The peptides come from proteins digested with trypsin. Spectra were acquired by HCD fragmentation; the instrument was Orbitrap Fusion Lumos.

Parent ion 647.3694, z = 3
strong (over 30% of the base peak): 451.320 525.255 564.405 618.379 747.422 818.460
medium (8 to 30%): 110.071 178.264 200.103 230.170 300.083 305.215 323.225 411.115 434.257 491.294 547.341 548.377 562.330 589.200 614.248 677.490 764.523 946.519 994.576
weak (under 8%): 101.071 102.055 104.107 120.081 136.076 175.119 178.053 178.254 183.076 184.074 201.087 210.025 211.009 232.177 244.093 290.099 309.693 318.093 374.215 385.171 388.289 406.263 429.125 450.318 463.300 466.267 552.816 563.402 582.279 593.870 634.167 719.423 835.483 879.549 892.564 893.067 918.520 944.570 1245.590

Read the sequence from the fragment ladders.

With a charge of 3+, the precursor at m/z 647.3694 amounts to 1939.086 Da as a neutral molecule.

y series, reading in from the C-terminus, initial value water plus a proton (19.018):
y1 451.320: +432.302 = K(+304.21)
y2 564.405: +113.085 = L/I
y3 677.490: +113.085 = L/I
y4 764.523: +87.033 = S
y5 879.549: +115.026 = D
y6 994.576: +115.027 = D
Gap between the last y ion and the whole peptide (MH+): 945.52 = an unassigned stretch

b series, read from the N-terminus, beginning at a proton (1.007):
b1 434.257: +433.250 = E with the terminal +304.21
b2 547.341: +113.084 = L/I
b3 618.379: +71.038 = A
b4 747.422: +129.043 = E
b5 818.460: +71.038 = A
b6 946.519: +128.059 = Q

Answer: the peptide is [TMTpro]-ELAEAQDDSILK[TMTpro], with calculated mass 1939.076 Da. Telling L from I takes more than these masses.

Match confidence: almost certain, 99%
Fragment matches: 101.071: imm Q | 102.055: imm E | 183.076: internal AE-H2O | 200.103: internal AQ | 201.087: internal AE | 244.093: internal QD | 300.083: internal DDS-H2O | 305.215: tag ion | 318.093: internal DDS | 406.263: a(1)+ | 434.257: b(1)+ | 451.320: y(1)+ | 547.341: b(2)+ | 552.816: y(7)-H2O++ | 564.405: y(2)+ | 618.379: b(3)+ | 677.490: y(3)+ | 719.423: a(4)+ | 747.422: b(4)+ | 764.523: y(4)+ | 818.460: b(5)+ | 879.549: y(5)+ | 918.520: a(6)+ | 946.519: b(6)+ | 994.576: y(6)+ | 1245.590: b(9)-H2O+